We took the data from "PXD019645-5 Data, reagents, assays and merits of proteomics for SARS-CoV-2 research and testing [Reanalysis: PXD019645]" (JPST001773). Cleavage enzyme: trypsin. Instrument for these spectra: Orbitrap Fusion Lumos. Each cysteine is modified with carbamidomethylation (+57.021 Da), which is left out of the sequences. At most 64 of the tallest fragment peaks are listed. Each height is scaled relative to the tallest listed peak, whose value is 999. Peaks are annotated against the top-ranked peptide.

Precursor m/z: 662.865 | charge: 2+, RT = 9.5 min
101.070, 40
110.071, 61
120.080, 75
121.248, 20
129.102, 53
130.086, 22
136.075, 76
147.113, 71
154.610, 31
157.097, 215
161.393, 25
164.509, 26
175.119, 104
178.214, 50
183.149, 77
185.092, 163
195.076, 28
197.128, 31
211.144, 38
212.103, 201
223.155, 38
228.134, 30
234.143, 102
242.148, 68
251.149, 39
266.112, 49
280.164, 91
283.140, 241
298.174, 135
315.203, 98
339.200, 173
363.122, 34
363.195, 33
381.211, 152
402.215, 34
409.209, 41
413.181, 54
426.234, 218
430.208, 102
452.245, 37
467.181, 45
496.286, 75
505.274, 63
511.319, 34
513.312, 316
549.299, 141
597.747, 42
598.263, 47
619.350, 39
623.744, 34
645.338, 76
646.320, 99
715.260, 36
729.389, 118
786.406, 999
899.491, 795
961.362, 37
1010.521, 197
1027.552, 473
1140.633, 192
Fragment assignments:
* 101.07 = immonium Q
* 157.10 = a2
* 175.12 = y1
* 183.15 = int. PL-CO
* 185.09 = b2
* 211.14 = int. PL
* 242.15 = int. LQ
* 280.16 = b3-H2O
* 298.17 = b3
* 339.20 = int. PLQ
* 409.21 = b4-NH3
* 426.23 = b4
* 496.29 = y4-NH3
* 505.27 = y9-H2O++
* 513.31 = y4
* 619.35 = y11++
* 729.39 = y6
* 786.41 = y7
* 899.49 = y8
* 1010.52 = y9-NH3
* 1027.55 = y9
* 1140.63 = y10
Peptide: SPLQLGSEPLQR - firm, 99%
Molecular formula: C57H97N17O19
Calculated monoisotopic mass: 1323.7147 Da
Intensity explained: 66%
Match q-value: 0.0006
Stretches of unproven order: S7-E8, P9-Q11